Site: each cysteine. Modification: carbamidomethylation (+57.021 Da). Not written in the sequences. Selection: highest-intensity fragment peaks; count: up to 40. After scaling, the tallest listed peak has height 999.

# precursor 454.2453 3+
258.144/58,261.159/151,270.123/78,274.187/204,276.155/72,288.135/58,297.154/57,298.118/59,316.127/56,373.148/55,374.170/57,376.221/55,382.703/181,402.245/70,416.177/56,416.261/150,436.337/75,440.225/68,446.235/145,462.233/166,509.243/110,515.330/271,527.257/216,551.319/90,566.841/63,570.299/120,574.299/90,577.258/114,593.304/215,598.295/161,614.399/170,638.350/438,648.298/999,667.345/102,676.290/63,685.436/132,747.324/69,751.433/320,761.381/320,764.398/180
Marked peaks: [(416.177, "b4"), (416.261, "y3"), (515.330, "y4"), (614.399, "y5"), (676.290, "b6"), (685.436, "y6"), (747.324, "b7")]
First choice: TGQEPYAVVQLR [highly likely, 90%]
Molecular formula: C60H97N17O19
Error: -0.4 ppm
Protein match: Methylenetetrahydrofolate--tRNA-(uracil-5-)-methyltransferase TrmFO (trmFO, Q9S449)
Residues: 258-269
Species: Myxococcus xanthus
Neutral mass: 1359.714 Da
Residues the ladder does not order: T1-E4, P5-Y6, Q10-R12
Further peaks fit a co-eluting peptide: FLADWEK, charge 2, m/z 454.73; its peaks: b2 261.159, y2 276.155, y3 462.233, y4 577.258, y5 648.298, y6 761.381

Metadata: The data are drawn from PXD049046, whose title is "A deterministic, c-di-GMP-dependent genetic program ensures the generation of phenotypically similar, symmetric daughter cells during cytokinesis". The biological material was derived from Myxococcus xanthus. Experimental condition: material: cells; treatment: biotin 100 µM and cephalexin 35 µg/ml; time: 4 h; medium: 1% CTT liquid medium; extract: streptavidin enrichment of biotinylated proteins, on-bead tryptic digest. Digest: trypsin. Which instrument and fragmentation? Orbitrap Exploris 480 and HCD.